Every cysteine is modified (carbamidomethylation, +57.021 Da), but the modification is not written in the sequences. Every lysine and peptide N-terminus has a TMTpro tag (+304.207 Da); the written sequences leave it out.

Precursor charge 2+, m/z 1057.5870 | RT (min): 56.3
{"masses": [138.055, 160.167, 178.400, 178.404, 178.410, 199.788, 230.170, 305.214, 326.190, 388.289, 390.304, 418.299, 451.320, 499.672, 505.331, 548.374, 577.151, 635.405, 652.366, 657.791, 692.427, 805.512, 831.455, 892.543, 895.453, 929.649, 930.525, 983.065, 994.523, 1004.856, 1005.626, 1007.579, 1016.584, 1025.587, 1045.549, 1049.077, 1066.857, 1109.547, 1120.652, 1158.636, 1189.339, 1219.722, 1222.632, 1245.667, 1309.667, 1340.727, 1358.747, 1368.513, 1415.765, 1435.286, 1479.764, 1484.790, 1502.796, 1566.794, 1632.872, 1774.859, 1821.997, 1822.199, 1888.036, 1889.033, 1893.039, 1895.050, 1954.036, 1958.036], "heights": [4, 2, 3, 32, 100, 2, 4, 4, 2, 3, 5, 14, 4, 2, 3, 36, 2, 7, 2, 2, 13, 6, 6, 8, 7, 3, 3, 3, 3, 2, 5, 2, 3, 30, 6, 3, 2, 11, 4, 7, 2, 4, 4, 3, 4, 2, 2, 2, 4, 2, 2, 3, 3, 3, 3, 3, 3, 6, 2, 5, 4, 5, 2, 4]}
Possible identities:
1. ISM(ox)QDVDLSLGSPK (prob. 99%)
PTMs: oxidation on M3; Calculated mass: 2113.1586 Da; Precursor mass error: +0.4 ppm; Share of listed intensity explained: 50%; Residues the ladder does not order: Q4-D5
Assigned peaks: 451.32 = y1, 548.37 = y2, 635.41 = y3, 692.43 = y4, 805.51 = y5, 892.54 = y6, 1005.63 = y7, 1120.65 = y8, 1219.72 = y9, 418.30 = b1, 505.33 = b2, 652.37 = b3, 895.45 = b5, 994.52 = b6, 1109.55 = b7, 1222.63 = b8, 1309.67 = b9, 1479.76 = b11, 1566.79 = b12, 1632.87 = y13-CH4SO, 831.46 = b5-CH4SO, 930.53 = b6-CH4SO, 1045.55 = b7-CH4SO, 1158.64 = b8-CH4SO, 1245.67 = b9-CH4SO, 1358.75 = b10-CH4SO, 1415.77 = b11-CH4SO, 1502.80 = b12-CH4SO, 390.30 = a1, 1025.59 = parent-CH4SO 2+, 1049.08 = parent-NH3 2+, 305.21 = cleaved tag

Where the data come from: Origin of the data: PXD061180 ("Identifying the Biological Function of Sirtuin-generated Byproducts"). The sample is from Homo sapiens. Digestion: trypsin. Instrument: Orbitrap Fusion Lumos, HCD.